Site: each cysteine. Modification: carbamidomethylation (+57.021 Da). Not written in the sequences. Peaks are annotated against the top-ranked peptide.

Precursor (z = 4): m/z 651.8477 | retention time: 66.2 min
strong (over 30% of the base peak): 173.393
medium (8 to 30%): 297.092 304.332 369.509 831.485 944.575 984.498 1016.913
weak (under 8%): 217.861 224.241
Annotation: 831.485 [y7]; 944.575 [y8 +I]; 984.498 [b9]
Top candidate: ADVQTLLDQISEM[Oxidation]TVIELSELLK [0.60]
Measured neutral mass: 2603.362 Da

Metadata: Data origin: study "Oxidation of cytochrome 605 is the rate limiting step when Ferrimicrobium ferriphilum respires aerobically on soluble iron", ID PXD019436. The sample derives from Ferrimicrobium acidiphilum DSM 19497. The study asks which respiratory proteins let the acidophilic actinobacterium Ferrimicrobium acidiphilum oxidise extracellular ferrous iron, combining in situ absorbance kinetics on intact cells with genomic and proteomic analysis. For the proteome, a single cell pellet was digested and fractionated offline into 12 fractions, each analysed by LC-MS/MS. The sample: run type: fraction series; strain: DSM 19497; material: cells; fraction: basic reverse phase fraction 05. The protein sample was treated with trypsin for digestion. Run on Orbitrap Fusion, fragmented with HCD.